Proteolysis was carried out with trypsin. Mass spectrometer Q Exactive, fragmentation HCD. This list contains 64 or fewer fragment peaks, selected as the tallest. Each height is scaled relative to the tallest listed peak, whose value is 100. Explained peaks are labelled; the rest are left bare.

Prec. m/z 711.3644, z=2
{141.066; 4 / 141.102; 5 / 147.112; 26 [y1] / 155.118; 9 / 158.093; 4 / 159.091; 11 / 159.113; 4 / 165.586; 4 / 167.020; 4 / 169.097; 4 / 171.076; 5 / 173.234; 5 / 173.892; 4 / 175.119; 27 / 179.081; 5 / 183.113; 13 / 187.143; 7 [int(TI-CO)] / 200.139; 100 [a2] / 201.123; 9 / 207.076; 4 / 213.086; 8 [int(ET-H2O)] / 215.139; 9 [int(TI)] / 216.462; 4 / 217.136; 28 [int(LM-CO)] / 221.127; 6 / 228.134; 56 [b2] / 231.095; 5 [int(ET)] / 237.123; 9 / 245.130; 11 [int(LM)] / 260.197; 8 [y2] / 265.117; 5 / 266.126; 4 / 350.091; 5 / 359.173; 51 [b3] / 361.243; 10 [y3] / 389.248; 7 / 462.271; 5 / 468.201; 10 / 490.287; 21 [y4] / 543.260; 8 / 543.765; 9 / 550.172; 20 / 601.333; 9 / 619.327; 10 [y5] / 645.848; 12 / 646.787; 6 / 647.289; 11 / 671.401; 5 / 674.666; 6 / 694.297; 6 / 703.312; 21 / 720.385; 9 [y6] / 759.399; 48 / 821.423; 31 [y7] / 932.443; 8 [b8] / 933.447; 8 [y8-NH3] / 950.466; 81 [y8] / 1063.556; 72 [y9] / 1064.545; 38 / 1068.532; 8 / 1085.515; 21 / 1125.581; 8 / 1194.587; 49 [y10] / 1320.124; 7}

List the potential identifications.
NLMIETTEETIK
Certainty: almost certain

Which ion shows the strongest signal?
What appears at m/z 200.139 is a2, namely the first 2 residues (NL), charge 1+, minus CO.

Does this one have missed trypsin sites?
No site was missed.